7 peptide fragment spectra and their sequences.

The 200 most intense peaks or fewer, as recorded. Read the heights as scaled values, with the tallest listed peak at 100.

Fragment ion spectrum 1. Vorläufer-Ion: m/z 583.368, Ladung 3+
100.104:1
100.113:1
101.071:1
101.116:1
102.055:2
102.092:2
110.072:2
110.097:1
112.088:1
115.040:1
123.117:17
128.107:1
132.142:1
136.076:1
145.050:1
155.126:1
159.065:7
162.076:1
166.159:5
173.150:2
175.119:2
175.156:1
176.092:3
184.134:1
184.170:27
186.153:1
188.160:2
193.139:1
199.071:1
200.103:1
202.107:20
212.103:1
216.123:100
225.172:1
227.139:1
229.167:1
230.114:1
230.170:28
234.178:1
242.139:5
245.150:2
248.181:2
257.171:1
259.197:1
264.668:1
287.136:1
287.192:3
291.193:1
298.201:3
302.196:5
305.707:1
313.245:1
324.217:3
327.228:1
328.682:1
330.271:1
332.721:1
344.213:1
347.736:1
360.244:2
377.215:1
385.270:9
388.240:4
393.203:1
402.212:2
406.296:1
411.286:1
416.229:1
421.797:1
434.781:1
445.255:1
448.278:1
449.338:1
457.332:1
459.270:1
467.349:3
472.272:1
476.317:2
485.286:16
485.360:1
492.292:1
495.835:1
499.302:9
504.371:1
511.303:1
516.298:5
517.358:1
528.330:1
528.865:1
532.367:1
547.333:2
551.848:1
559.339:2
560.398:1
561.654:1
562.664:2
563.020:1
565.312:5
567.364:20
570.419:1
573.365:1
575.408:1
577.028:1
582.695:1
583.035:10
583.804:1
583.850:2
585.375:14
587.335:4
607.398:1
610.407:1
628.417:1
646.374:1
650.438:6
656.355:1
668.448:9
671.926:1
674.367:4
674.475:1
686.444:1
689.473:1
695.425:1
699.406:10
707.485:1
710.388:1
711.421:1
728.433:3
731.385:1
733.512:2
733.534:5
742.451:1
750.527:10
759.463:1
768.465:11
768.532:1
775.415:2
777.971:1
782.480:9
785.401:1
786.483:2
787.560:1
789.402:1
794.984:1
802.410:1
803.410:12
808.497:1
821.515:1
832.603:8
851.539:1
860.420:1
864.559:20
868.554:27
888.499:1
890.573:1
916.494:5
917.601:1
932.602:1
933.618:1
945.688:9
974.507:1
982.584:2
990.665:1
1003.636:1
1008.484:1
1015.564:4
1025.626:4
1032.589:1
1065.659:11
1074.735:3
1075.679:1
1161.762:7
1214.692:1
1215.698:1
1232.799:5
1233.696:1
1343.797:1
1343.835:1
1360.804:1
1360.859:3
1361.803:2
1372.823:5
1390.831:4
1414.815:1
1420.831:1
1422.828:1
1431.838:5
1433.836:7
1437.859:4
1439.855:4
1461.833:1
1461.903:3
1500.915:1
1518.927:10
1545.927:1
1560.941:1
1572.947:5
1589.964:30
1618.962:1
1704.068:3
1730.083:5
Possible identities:
1. [+229.1629]-GTQASEIVK[+229.1629]K[+229.1629]	99%
Peak annotations: [(101.071, "immonium Q"), (102.055, "immonium E"), (230.170, "whole tag"), (259.197, "a_1+"), (287.192, "b_1+"), (360.244, "a_2+"), (388.240, "b_2+"), (516.298, "b_3+"), (528.865, "y_5-H2O++"), (559.339, "a_4+"), (587.335, "b_4+"), (646.374, "a_5+"), (656.355, "b_5-H2O+"), (671.926, "y_8-H2O++"), (674.367, "b_5+"), (733.534, "y_2+"), (775.415, "a_6+"), (785.401, "b_6-H2O+"), (803.410, "b_6+"), (832.603, "y_3+"), (888.499, "a_7+"), (916.494, "b_7+"), (945.688, "y_4+"), (1015.564, "b_8+"), (1074.735, "y_5+"), (1161.762, "y_6+"), (1232.799, "y_7+"), (1343.835, "y_8-NH3+"), (1360.859, "y_8+"), (1372.823, "b_9+"), (1461.903, "y_9+")]

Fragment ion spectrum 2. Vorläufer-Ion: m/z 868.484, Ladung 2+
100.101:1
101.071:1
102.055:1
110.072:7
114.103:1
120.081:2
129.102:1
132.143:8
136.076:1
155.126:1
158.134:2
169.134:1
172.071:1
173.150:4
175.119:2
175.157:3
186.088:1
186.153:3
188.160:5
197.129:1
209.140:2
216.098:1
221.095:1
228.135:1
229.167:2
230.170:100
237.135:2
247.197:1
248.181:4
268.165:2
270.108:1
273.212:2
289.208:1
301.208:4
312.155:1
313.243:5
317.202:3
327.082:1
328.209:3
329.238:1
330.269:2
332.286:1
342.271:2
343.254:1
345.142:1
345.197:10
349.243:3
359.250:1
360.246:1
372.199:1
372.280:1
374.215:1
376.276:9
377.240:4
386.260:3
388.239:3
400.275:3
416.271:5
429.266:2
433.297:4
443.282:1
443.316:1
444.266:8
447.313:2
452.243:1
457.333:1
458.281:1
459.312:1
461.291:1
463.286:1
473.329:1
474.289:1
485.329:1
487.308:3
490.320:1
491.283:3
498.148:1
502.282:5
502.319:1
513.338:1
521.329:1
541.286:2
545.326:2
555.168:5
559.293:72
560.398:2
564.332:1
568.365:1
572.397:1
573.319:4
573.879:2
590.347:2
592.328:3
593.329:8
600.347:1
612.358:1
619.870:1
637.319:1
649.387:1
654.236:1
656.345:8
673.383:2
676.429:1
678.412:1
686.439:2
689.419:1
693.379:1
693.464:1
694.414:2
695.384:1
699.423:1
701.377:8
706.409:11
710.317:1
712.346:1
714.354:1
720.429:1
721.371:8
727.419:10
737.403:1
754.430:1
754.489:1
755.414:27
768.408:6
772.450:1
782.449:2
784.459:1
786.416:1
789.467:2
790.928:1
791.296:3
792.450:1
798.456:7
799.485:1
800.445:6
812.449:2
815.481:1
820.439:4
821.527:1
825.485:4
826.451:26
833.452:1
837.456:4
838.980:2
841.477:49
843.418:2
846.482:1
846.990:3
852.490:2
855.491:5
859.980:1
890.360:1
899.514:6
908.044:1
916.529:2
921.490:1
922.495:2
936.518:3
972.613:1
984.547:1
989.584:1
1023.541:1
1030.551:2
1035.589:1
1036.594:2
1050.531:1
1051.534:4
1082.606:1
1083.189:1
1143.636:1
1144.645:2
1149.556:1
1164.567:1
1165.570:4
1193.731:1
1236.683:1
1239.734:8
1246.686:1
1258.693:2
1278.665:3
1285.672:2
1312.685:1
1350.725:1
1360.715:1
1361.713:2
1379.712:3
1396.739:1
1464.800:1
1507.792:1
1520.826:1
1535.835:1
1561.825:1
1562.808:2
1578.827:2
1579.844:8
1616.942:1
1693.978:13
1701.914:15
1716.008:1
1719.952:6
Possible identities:
1. [+229.1629]-SANAQVVMIC[+57.0215]GK[+229.1629]	90%
Peak annotations: [(101.071, "immonium Q"), (230.170, "whole tag"), (289.208, "a_1+"), (317.202, "b_1+"), (359.250, "y_1-NH3+"), (360.246, "a_2+"), (376.276, "y_1+"), (388.239, "b_2+"), (416.271, "y_2-NH3+"), (433.297, "y_2+"), (474.289, "a_3+"), (502.282, "b_3+"), (545.326, "a_4+"), (573.319, "b_4+"), (593.329, "y_3+"), (673.383, "a_5+"), (701.377, "b_5+"), (706.409, "y_4+"), (772.450, "a_6+"), (800.445, "b_6+"), (837.456, "y_5+"), (899.514, "b_7+"), (936.518, "y_6+"), (1030.551, "b_8+"), (1035.589, "y_7+"), (1143.636, "b_9+")]

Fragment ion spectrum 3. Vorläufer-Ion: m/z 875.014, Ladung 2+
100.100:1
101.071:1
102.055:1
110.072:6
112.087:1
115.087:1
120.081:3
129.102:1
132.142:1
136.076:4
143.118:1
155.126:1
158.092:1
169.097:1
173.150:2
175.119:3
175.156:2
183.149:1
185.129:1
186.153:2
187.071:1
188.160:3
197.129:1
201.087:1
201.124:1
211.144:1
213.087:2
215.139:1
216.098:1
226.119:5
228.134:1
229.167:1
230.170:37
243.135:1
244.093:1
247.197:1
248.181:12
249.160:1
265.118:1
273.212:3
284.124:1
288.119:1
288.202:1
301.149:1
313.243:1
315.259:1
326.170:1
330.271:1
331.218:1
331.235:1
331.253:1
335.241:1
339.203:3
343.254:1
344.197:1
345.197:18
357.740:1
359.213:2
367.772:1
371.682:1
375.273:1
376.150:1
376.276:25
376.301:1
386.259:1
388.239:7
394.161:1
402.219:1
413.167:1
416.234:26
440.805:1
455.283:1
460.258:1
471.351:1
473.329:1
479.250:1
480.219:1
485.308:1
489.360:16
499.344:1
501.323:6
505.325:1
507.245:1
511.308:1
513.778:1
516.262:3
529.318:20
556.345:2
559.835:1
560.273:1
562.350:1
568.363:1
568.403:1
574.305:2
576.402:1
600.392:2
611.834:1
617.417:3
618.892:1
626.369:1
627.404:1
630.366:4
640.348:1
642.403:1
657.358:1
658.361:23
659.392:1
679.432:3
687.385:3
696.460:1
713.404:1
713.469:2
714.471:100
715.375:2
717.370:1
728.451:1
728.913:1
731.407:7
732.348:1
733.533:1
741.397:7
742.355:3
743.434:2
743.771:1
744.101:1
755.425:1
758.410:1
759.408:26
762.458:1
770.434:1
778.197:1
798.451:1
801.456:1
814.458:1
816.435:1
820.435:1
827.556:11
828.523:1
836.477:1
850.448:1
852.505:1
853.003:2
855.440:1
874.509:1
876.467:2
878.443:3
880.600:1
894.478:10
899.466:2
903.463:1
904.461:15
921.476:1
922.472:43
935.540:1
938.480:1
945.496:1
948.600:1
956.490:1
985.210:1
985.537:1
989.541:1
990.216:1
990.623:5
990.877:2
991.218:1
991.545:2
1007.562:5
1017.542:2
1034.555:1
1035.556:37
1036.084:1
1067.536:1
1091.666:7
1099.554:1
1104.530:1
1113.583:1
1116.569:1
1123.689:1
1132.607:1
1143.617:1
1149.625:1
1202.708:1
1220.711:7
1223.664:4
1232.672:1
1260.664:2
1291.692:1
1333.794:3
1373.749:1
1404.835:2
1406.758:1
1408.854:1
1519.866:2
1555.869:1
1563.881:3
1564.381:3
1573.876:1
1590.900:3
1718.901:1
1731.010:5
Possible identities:
1. [+229.1629]-DAIETYIPQLK[+229.1629]	99%
Peak annotations: [(101.071, "immonium Q"), (102.055, "immonium E"), (136.076, "immonium Y"), (183.149, "internal-IP-CO"), (185.129, "internal-AI"), (211.144, "internal-IP"), (215.139, "internal-IE-CO"), (226.119, "internal-PQ"), (230.170, "whole tag"), (243.135, "internal-IE"), (265.118, "internal-TY"), (339.203, "internal-IPQ"), (345.197, "b_1+"), (376.150, "internal-ETY-H2O"), (376.276, "y_1+"), (388.239, "a_2+"), (394.161, "internal-ETY"), (416.234, "b_2+"), (471.351, "y_2-H2O+"), (489.360, "y_2+"), (501.323, "a_3+"), (507.245, "internal-IETY"), (511.308, "b_3-H2O+"), (529.318, "b_3+"), (600.392, "y_3-NH3+"), (617.417, "y_3+"), (630.366, "a_4+"), (640.348, "b_4-H2O+"), (658.361, "b_4+"), (696.460, "y_4-H2O+"), (714.471, "y_4+"), (741.397, "b_5-H2O+"), (759.408, "b_5+"), (827.556, "y_5+"), (894.478, "a_6+"), (904.461, "b_6-H2O+"), (922.472, "b_6+"), (990.623, "y_6+"), (1007.562, "a_7+"), (1017.542, "b_7-H2O+"), (1035.556, "b_7+"), (1091.666, "y_7+"), (1132.607, "b_8+"), (1202.708, "y_8-H2O+"), (1220.711, "y_8+"), (1232.672, "a_9+"), (1260.664, "b_9+"), (1333.794, "y_9+"), (1373.749, "b_10+"), (1404.835, "y_10+")]

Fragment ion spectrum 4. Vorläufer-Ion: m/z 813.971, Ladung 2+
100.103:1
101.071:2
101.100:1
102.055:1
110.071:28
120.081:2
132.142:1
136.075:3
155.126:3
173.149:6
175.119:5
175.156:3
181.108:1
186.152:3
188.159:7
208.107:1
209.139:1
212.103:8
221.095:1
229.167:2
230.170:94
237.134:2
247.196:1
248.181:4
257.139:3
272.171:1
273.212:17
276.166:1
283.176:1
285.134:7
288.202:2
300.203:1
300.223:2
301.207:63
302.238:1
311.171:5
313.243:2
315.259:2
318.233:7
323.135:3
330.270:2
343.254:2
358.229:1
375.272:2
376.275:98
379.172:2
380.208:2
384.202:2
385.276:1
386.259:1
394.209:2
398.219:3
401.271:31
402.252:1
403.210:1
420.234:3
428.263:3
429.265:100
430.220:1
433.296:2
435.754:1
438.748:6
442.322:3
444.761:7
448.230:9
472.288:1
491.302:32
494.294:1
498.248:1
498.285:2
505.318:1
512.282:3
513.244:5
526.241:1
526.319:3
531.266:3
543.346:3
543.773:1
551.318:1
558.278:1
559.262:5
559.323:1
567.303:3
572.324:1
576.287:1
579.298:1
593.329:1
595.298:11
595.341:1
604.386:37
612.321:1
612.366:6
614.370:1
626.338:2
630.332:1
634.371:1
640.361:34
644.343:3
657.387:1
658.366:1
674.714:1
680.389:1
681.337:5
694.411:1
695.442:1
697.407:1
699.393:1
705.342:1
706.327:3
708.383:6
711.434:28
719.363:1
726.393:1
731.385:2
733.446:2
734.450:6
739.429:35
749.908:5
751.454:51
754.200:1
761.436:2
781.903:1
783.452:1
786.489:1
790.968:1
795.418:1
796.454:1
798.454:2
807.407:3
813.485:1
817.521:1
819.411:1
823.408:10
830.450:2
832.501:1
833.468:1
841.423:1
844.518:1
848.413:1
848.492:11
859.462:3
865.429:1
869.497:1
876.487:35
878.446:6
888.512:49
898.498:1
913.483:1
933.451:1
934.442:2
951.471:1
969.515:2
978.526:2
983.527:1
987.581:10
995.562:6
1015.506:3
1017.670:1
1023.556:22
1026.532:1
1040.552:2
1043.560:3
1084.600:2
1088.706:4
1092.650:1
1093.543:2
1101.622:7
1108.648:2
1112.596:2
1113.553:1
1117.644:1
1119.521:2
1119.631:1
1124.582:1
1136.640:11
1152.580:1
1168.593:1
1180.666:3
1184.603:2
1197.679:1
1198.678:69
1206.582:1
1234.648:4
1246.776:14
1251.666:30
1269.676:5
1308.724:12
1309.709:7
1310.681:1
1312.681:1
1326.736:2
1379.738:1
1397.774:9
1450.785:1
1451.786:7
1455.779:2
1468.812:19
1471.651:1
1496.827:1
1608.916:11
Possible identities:
1. [+229.1629]-AQPNVHFIDK[+229.1629]	99%
Peak annotations: [(101.071, "immonium Q"), (110.071, "immonium H"), (120.081, "immonium F"), (209.139, "internal-VH-CO"), (212.103, "internal-PN"), (230.170, "whole tag"), (237.134, "internal-VH"), (257.139, "internal-HF-CO"), (273.212, "a_1+"), (285.134, "internal-HF"), (301.207, "b_1+"), (311.171, "internal-PNV"), (376.275, "y_1+"), (384.202, "internal-VHF"), (398.219, "internal-HFI"), (401.271, "a_2+"), (429.265, "b_2+"), (435.754, "y_5-H2O++"), (438.748, "b_6++"), (444.761, "y_5++"), (448.230, "internal-PNVH"), (491.302, "y_2+"), (494.294, "y_6++"), (498.248, "internal-NVHF"), (512.282, "b_7++"), (513.244, "internal-HFID"), (526.319, "b_3+"), (551.318, "y_7++"), (595.298, "internal-PNVHF"), (604.386, "y_3+"), (612.366, "a_4+"), (626.338, "b_9++"), (640.361, "b_4+"), (708.383, "internal-PNVHFI"), (711.434, "a_5+"), (733.446, "y_4-H2O+"), (739.429, "b_5+"), (751.454, "y_4+"), (848.492, "a_6+"), (859.462, "b_6-NH3+"), (876.487, "b_6+"), (888.512, "y_5+"), (987.581, "y_6+"), (995.562, "a_7+"), (1023.556, "b_7+"), (1084.600, "y_7-NH3+"), (1101.622, "y_7+"), (1108.648, "a_8+"), (1136.640, "b_8+"), (1180.666, "y_8-H2O+"), (1198.678, "y_8+"), (1234.648, "b_9-NH3+"), (1251.666, "b_9+"), (1308.724, "y_9-H2O+"), (1309.709, "y_9-NH3+"), (1326.736, "y_9+")]

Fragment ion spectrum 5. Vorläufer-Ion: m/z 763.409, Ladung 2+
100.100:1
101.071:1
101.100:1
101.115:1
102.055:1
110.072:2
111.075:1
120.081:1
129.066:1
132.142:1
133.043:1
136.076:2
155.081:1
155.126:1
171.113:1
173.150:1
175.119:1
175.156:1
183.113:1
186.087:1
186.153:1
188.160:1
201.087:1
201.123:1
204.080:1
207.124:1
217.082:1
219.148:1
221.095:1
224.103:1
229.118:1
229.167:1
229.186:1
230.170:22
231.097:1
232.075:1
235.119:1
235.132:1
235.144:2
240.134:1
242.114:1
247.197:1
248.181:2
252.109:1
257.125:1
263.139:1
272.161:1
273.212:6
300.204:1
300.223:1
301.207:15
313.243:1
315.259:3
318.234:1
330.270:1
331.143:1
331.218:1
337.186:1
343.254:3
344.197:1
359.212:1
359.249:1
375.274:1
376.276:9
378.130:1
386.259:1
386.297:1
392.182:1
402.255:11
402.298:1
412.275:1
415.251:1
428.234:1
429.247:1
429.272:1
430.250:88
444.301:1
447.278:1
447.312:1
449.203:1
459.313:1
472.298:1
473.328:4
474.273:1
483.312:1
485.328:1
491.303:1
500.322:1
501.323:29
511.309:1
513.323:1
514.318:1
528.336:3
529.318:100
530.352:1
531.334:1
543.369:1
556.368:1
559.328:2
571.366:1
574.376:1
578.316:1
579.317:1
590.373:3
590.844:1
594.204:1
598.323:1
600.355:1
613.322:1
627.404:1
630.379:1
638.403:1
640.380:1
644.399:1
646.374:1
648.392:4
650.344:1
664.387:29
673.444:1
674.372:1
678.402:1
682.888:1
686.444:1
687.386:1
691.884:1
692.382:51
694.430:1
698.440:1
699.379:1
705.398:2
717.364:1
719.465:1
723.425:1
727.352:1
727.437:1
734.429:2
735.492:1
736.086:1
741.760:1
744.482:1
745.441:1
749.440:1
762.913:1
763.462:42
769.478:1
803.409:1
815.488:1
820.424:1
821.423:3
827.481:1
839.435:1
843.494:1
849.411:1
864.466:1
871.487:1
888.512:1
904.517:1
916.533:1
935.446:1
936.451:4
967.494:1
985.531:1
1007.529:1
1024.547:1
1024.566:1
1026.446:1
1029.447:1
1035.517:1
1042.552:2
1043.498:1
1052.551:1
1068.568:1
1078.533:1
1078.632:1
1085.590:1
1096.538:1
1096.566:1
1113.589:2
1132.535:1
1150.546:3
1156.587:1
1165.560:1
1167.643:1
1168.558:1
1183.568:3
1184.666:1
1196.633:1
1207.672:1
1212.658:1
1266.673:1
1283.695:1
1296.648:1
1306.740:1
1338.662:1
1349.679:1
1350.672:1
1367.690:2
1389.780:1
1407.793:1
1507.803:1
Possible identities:
1. [+229.1629]-ISEFDDVDK[+229.1629]	90%
Peak annotations: [(102.055, "immonium E"), (120.081, "immonium F"), (230.170, "whole tag"), (315.259, "a_1+"), (343.254, "b_1+"), (344.197, "y_4-H2O++"), (359.249, "y_1-NH3+"), (376.276, "y_1+"), (412.275, "b_2-H2O+"), (474.273, "y_2-NH3+"), (491.303, "y_2+"), (531.334, "a_3+"), (559.328, "b_3+"), (590.373, "y_3+"), (687.386, "y_4-H2O+"), (705.398, "y_4+"), (803.409, "b_5-H2O+"), (820.424, "y_5+"), (821.423, "b_5+"), (936.451, "b_6+"), (967.494, "y_6+"), (1007.529, "a_7+"), (1035.517, "b_7+"), (1078.533, "y_7-H2O+"), (1096.538, "y_7+"), (1132.535, "b_8-H2O+"), (1150.546, "b_8+"), (1165.560, "y_8-H2O+"), (1183.568, "y_8+")]

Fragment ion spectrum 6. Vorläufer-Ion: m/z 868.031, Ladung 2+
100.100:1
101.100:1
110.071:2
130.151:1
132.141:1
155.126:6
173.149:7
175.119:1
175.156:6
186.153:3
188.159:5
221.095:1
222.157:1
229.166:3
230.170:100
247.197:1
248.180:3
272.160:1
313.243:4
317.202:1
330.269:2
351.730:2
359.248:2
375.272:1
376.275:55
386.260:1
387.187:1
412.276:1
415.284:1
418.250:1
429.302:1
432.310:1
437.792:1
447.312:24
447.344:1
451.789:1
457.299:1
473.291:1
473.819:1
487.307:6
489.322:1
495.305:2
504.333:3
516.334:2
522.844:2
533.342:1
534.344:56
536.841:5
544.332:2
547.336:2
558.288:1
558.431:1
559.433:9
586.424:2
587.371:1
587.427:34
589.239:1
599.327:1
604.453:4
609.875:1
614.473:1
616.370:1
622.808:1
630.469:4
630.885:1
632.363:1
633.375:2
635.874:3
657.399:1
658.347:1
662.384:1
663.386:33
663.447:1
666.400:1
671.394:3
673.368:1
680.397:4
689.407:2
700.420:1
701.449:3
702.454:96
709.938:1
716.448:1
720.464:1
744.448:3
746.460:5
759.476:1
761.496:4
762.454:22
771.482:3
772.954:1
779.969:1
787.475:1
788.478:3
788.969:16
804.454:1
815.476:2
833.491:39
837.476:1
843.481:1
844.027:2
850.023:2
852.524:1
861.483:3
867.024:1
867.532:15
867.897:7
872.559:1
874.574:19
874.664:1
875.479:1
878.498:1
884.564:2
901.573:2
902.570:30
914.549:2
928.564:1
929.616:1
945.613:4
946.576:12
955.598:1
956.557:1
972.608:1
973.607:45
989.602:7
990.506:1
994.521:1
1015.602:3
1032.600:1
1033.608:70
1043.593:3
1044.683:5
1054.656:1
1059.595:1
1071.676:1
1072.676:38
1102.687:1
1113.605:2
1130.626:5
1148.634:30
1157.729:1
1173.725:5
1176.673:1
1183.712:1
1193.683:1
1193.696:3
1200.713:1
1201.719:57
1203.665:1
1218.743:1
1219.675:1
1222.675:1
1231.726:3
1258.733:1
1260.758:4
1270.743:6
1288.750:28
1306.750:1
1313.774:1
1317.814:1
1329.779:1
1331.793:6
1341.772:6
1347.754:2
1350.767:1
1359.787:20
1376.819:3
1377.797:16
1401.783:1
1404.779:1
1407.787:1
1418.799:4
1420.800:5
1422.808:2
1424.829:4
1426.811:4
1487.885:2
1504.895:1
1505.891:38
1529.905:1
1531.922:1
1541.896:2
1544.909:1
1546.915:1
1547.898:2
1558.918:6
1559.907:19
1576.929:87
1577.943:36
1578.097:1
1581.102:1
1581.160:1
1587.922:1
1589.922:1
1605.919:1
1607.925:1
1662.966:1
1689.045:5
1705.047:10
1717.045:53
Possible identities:
1. [+229.1629]-K[+229.1629]DSIAVESAK[+229.1629]	99%
Peak annotations: [(230.170, "whole tag"), (272.160, "internal-SIA"), (359.248, "y_1-NH3+"), (376.275, "y_1+"), (387.187, "internal-DSIA"), (429.302, "y_2-H2O+"), (447.312, "y_2+"), (487.307, "b_5++"), (516.334, "y_3-H2O+"), (534.344, "y_3+"), (536.841, "b_6++"), (559.433, "a_1+"), (587.427, "b_1+"), (635.874, "b_8-H2O++"), (663.386, "y_4+"), (671.394, "b_9-H2O++"), (680.397, "b_9++"), (702.454, "b_2+"), (744.448, "y_5-H2O+"), (761.496, "a_3+"), (762.454, "y_5+"), (771.482, "b_3-H2O+"), (815.476, "y_6-H2O+"), (833.491, "y_6+"), (874.574, "a_4+"), (884.564, "b_4-H2O+"), (902.570, "b_4+"), (928.564, "y_7-H2O+"), (945.613, "a_5+"), (946.576, "y_7+"), (955.598, "b_5-H2O+"), (973.607, "b_5+"), (1015.602, "y_8-H2O+"), (1033.608, "y_8+"), (1044.683, "a_6+"), (1054.656, "b_6-H2O+"), (1072.676, "b_6+"), (1130.626, "y_9-H2O+"), (1148.634, "y_9+"), (1173.725, "a_7+"), (1183.712, "b_7-H2O+"), (1201.719, "b_7+"), (1260.758, "a_8+"), (1270.743, "b_8-H2O+"), (1288.750, "b_8+"), (1331.793, "a_9+"), (1341.772, "b_9-H2O+"), (1359.787, "b_9+")]

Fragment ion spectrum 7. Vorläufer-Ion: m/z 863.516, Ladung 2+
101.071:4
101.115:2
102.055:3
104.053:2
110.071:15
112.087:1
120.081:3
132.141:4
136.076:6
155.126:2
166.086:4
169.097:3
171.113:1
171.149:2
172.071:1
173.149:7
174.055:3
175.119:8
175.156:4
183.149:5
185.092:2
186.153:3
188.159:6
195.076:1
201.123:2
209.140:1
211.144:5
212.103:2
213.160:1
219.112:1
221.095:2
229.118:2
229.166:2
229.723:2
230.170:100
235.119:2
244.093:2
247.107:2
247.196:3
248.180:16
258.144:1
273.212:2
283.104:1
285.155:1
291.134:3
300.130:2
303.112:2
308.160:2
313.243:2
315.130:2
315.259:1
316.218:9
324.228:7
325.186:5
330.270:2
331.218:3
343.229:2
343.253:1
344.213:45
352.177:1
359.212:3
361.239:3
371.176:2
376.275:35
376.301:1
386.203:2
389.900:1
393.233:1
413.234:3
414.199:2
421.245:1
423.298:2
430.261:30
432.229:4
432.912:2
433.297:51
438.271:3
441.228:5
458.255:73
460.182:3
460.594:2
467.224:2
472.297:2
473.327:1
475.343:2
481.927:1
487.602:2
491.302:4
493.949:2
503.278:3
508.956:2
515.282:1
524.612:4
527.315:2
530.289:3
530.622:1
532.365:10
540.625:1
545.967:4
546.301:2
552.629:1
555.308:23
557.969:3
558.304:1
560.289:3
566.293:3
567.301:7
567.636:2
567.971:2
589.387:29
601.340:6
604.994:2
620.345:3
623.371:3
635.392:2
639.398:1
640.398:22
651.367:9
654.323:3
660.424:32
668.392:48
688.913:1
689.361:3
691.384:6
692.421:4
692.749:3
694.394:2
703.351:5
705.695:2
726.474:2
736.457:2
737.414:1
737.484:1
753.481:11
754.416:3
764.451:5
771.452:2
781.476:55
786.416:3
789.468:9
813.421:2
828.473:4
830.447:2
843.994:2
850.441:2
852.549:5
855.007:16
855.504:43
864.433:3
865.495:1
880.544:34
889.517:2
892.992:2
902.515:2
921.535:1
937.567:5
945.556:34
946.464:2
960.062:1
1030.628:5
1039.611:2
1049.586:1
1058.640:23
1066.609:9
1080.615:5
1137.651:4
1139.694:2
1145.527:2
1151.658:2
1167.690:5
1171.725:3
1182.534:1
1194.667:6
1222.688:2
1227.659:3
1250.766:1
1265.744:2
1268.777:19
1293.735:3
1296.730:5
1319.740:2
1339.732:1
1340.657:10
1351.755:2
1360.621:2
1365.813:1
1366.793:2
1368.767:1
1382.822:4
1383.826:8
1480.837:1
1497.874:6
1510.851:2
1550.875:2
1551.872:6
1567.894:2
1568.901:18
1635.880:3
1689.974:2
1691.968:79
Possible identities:
1. [+229.1629]-NNPILVGEAGVGK[+229.1629]	99%
Peak annotations: [(102.055, "immonium E"), (183.149, "internal-PI-CO"), (211.144, "internal-PI"), (212.103, "internal-NP"), (213.160, "internal-LV"), (230.170, "whole tag"), (285.155, "internal-AGVG"), (315.130, "internal-GEAG"), (316.218, "a_1+"), (324.228, "internal-PIL"), (325.186, "internal-NPI"), (344.213, "b_1+"), (376.275, "y_1+"), (423.298, "internal-PILV"), (430.261, "a_2+"), (433.297, "y_2+"), (438.271, "internal-NPIL"), (441.228, "b_2-NH3+"), (458.255, "b_2+"), (527.315, "a_3+"), (532.365, "y_3+"), (555.308, "b_3+"), (589.387, "y_4+"), (640.398, "a_4+"), (651.367, "b_4-NH3+"), (660.424, "y_5+"), (668.392, "b_4+"), (753.481, "a_5+"), (764.451, "b_5-NH3+"), (771.452, "y_6-H2O+"), (781.476, "b_5+"), (789.468, "y_6+"), (828.473, "y_7-H2O+"), (852.549, "a_6+"), (855.007, "precursor-NH3++"), (880.544, "b_6+"), (937.567, "b_7+"), (945.556, "y_8+"), (1049.586, "b_8-NH3+"), (1058.640, "y_9+"), (1066.609, "b_8+"), (1137.651, "b_9+"), (1171.725, "y_10+"), (1194.667, "b_10+"), (1250.766, "y_11-H2O+"), (1265.744, "a_11+"), (1268.777, "y_11+"), (1293.735, "b_11+"), (1382.822, "y_12+")]

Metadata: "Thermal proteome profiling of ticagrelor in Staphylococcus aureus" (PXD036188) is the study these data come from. Sample source (organism): Staphylococcus aureus. The digesting enzyme was trypsin. Instrument of acquisition: Q Exactive.